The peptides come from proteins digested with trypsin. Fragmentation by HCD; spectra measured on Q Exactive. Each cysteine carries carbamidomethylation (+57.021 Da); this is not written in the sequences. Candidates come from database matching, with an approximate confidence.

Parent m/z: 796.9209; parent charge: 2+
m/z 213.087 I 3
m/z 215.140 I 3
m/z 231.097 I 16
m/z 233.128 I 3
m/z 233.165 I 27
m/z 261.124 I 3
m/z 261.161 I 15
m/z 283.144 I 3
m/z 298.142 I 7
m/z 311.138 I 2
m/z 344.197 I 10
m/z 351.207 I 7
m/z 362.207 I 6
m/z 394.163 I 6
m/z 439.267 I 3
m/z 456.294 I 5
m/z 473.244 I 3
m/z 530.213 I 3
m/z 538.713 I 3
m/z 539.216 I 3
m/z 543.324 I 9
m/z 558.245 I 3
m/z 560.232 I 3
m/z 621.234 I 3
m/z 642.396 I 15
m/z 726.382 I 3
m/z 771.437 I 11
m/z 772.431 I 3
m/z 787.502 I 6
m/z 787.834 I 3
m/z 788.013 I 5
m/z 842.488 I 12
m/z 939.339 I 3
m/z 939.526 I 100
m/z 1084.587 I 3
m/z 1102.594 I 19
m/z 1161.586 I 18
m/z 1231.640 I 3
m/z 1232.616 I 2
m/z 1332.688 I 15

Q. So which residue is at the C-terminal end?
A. R (arginine).

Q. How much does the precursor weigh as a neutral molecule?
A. Mass (neutral) 1591.827 Da, computed as (m/z − 1.00728) × 2.

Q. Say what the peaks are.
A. 456.294 [y4]; 543.324 [y5]; 642.396 [y6]; 771.437 [y7]; 842.488 [y8]; 939.526 [y9]; 1102.594 [y10]; 1231.640 [y11]; 1332.688 [y12]; 261.161 [b2]; 362.207 [b3]; 439.267 [y4-NH3]; 1084.587 [y10-H2O]; 344.197 [b3-H2O]; 473.244 [b4-H2O]; 233.165 [a2]; 213.087 [TE-H2O internal]; 215.140 [IT internal]; 231.097 [TE internal]; 233.128 [YP-CO internal]; 261.124 [YP internal]; 298.142 [PAE internal]; 394.163 [TEY internal]

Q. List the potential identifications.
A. FITEYPAEVSPLAR
Confidence: near certain, 99%

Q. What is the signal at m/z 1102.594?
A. m/z 1102.594 is identified as y10, representing the last 10 residues (YPAEVSPLAR), charge 1+.